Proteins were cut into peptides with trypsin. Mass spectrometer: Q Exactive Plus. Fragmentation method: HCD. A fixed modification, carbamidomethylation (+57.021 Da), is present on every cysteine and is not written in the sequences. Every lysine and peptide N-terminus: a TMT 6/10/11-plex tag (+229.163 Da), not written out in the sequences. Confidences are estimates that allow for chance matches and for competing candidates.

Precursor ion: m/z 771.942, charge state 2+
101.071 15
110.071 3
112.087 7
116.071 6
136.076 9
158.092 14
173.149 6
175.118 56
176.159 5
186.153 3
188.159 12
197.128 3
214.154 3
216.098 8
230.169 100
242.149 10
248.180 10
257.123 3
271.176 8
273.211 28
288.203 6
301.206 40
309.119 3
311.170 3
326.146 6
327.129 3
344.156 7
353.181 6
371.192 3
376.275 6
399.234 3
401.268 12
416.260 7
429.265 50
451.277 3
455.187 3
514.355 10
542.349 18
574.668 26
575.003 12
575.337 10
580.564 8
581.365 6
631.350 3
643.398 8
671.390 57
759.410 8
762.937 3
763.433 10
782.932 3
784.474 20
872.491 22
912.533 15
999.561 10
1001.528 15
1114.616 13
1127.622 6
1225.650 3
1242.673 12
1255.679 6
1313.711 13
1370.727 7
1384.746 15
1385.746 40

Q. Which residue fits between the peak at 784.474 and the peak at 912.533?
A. Gap 128.059: glutamine (Q), residue mass 128.059.

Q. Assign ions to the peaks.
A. y1 +R at 175.12; y2 +L at 288.20; y3 +Q at 416.26; y5 +SQ at 631.35; y6 +Q at 759.41; y7 +I at 872.49; y8 +E at 1001.53; y9 +L at 1114.62; y10 +Q at 1242.67; b1 +A at 301.21; b2 +Q at 429.27; b3 +L at 542.35; b4 +E at 671.39; b5 +I at 784.47; b6 +Q at 912.53; b7 +S at 999.56; b8 +Q at 1127.62; b9 +Q at 1255.68; y1-NH3 at 158.09; y2-NH3 at 271.18; y3-NH3 at 399.23; y10-NH3 at 1225.65; a1 at 273.21; a2 at 401.27; a3 at 514.36; a4 at 643.40; prec-H2O²⁺ at 762.94; prec-NH3²⁺ at 763.43; internal-QL-CO at 214.15; internal-QS at 216.10; internal-QL at 242.15; internal-QQ at 257.12; internal-QSQ-H2O at 326.15; internal-QSQ at 344.16; internal-QLE-H2O at 353.18; internal-QLE at 371.19; imm(Q) at 101.07; imm(R-NH3) at 112.09; intact tag at 230.17

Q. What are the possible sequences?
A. AQLEIQSQQLR (confidence 99%)

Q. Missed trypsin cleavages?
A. Count: 0.

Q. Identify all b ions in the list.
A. b1, b2, b3, b4, b5, b6, b7, b8 and b9.

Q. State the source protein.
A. Coiled-coil domain-containing protein 88B (Ccdc88b, Q4QRL3), residues 1206 to 1216.